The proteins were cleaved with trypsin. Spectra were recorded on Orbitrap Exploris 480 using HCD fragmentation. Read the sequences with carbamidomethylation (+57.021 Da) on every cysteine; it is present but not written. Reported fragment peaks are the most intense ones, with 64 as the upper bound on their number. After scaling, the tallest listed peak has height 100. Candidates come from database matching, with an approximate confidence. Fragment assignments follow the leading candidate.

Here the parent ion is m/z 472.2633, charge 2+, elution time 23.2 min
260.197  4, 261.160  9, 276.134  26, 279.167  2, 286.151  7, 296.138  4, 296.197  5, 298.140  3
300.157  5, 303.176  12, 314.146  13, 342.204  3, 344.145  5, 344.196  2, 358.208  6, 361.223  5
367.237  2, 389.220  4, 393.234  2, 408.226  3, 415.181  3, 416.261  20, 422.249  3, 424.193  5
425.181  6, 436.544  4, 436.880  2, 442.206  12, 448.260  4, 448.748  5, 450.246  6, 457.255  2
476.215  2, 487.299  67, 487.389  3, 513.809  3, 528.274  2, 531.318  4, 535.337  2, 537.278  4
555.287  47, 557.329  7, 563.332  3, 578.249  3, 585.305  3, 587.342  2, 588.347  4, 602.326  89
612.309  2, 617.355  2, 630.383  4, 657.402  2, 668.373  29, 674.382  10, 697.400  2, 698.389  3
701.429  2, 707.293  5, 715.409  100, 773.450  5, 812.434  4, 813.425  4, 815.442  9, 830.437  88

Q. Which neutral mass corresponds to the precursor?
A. The m/z less the proton mass (1.00728), all multiplied by 2, is 942.512 Da.

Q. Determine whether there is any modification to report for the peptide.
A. No modifications to list.

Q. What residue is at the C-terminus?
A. The residue is arginine (R).

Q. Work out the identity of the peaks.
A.
  303.176 y2+
  416.261 y3+
  487.299 y4+
  602.326 y5+
  715.409 y6+
  358.208 y6++
  342.204 b3+
  286.151 y2-NH3+
  585.305 y5-NH3+
  697.400 y6-H2O+
  698.389 y6-NH3+
  300.157 int(LDA)

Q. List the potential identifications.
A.
1) DLLDALQR 0.98

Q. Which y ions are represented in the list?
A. y2, y3, y4, y5 and y6.

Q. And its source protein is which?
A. Serine/threonine kinase PKN8 (pkn8, Q1DBL2), residues 887 to 894.